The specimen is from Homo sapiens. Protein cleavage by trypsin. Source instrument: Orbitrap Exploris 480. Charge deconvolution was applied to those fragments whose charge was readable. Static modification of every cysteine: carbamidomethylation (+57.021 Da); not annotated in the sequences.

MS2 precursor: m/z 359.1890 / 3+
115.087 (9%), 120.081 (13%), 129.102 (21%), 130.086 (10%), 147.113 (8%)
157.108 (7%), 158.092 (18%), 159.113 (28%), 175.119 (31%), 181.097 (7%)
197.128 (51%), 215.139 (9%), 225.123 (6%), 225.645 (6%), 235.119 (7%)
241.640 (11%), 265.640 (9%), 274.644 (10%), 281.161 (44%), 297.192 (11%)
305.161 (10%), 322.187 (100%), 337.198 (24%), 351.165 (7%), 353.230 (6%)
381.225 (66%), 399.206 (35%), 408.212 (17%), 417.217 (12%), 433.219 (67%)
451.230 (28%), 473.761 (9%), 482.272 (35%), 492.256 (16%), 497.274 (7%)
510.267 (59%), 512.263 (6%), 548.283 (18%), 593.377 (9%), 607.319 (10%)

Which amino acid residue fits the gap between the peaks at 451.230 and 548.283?
Measured gap 97.053 versus residue mass 97.053: a match to proline (P).

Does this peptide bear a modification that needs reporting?
Yes, this peptide carries deamidation on Q6.

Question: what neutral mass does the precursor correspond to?
Take the m/z, subtract 1.00728, multiply what remains by 3, and you get 1074.545 Da.

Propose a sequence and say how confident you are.
ELREPQ[+0.9840]FR - near certain, 99%

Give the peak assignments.
* 175.119 = y1+
* 322.187 = y2+
* 451.230 = y3+
* 548.283 = y4+
* 274.644 = y4++
* 417.217 = y6++
* 473.761 = y7++
* 157.108 = y1-H2O+
* 158.092 = y1-NH3+
* 305.161 = y2-NH3+
* 433.219 = y3-H2O+
* 408.212 = y6-H2O++
* 225.123 = b2-H2O+
* 381.225 = b3-H2O+
* 510.267 = b4-H2O+
* 607.319 = b5-H2O+
* 215.139 = a2+
* 120.081 = imm(F)

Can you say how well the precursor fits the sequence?
Calculation gives m/z 359.1892, hence an error of -0.6 ppm.

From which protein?
DNA repair protein RAD50 (RAD50, Q92878), residues 1091 to 1098.

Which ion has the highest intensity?
The signal at m/z 322.187 is annotated y2+: the last 2 residues (FR), charge 1+.